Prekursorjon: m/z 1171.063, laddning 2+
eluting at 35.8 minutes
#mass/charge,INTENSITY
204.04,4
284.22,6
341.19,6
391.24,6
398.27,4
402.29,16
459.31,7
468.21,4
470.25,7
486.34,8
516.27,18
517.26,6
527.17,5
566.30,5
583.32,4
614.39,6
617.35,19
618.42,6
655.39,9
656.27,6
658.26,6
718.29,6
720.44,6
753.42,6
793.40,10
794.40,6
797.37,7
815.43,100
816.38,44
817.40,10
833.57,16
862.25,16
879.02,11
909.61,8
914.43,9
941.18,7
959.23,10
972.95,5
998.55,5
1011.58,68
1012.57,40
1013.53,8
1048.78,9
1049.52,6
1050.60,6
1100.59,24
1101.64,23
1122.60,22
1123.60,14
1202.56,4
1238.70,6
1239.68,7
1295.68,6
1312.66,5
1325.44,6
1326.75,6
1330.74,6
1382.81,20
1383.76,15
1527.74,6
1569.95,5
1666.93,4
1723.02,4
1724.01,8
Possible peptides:
- STDSLDGPGEGSVQPVPTTGGPGTK	0.99
Mods: none; Elemental formula: C97H157N27O40; Calculated monoisotopic mass: 2340.1081 Da; Intensity explained: 66%; Organism: Mus musculus; Order not shown by the fragments: S1-S4, L5-D6, P8-E10, G11-S12, P22-K25
Fragment annotation: {"y9": 815.43, "y11": 1011.58, "y9 13C": 816.38, "y11 13C": 1012.57, "y12-NH3": 1122.60, "y15": 1382.81, "y7": 617.35, "y6": 516.27, "y19++": 862.25, "y4": 402.29, "y18++": 833.57, "y15 13C": 1383.76, "y12-NH3 13C": 1123.60, "b10": 959.23, "y10": 914.43, "b5-H2O": 486.34, "y9-H2O": 797.37, "y5": 459.31, "y7 13C": 618.42, "y8": 718.29, "b7-H2O": 658.26, "y13": 1238.70, "b14": 1330.74, "y6 13C": 517.26, "b4": 391.24, "b14-H2O": 1312.66, "b11-H2O": 998.55, "b13": 1202.56, "y19": 1723.02}

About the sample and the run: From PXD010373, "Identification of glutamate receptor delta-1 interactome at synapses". Sample origin: Mus musculus. Sample details: strain: Swiss; material: brain synaptic membrane fraction; time: postnatal day 15; extract: immunoprecipitation, on-bead tryptic digest. Proteolytic enzyme: trypsin. Spectra were acquired by HCD fragmentation; the instrument was Orbitrap Fusion Lumos. Fragment tolerance: 0.5 m/z.